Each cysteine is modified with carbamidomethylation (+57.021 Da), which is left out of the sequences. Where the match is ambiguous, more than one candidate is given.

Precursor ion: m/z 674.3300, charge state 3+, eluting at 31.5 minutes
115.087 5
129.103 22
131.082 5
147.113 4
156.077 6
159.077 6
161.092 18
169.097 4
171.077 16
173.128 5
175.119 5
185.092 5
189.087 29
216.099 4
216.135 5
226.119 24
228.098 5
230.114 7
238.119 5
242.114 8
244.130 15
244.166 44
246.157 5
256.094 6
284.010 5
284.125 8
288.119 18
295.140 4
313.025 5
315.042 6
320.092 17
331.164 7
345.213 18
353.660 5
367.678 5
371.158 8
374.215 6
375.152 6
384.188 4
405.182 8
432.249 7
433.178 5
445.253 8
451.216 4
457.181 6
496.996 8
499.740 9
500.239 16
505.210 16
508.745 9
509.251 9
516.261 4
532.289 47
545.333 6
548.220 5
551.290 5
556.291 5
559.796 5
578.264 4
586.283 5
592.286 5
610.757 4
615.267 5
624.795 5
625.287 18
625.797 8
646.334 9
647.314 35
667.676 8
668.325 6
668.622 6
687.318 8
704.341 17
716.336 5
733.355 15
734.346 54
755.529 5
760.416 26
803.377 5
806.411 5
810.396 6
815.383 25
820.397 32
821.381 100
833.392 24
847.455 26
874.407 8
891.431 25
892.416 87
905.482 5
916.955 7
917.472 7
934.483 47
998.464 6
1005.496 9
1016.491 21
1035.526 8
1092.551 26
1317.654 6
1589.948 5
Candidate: TSANMKAPQSLASSN[+0.9840]SAQAR (confidence 0.99)
Modifications: deamidation on N15
Elemental formula: C80H137N27O32S
Error: +1.9 ppm
Protein match: Neuronal migration protein doublecortin (DCX, O43602)
Location: 152-171
Organism: Homo sapiens
Residues the ladder does not order: T1-S2, A3-M5, K6-A7, P8-S10
Peak assignments: 175.119 (y1) | 246.157 (y2) | 374.215 (y3) | 445.253 (y4) | 532.289 (y5) | 647.314 (y6) | 734.346 (y7) | 367.678 (y7^2) | 821.381 (y8) | 892.416 (y9) | 1005.496 (y10) | 1317.654 (y13) | 916.955 (y18^2) | 189.087 (b2) | 505.210 (b5) | 704.341 (b7) | 1016.491 (b10) | 508.745 (b10^2) | 716.336 (y7-H2O) | 803.377 (y8-H2O) | 874.407 (y9-H2O) | 171.077 (b2-H2O) | 242.114 (b3-H2O) | 687.318 (b7-NH3) | 998.464 (b10-H2O) | 499.740 (b10-H2O^2) | 500.239 (b10-NH3^2) | 556.291 (b11-H2O^2) | 592.286 (b12-NH3^2) | 815.383 (b17-H2O^2) | 161.092 (a2) | 668.325 (p-H2O^3) | 131.082 (internal SA-CO) | 159.077 (internal SA) | 169.097 (internal AP) | 216.099 (internal QS) | 226.119 (internal PQ) | 384.188 (internal APQS) | 509.251 (b10^2 13C)

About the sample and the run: Species sampled: Homo sapiens. Peptides were produced with trypsin as the protease. Fragmentation type: HCD.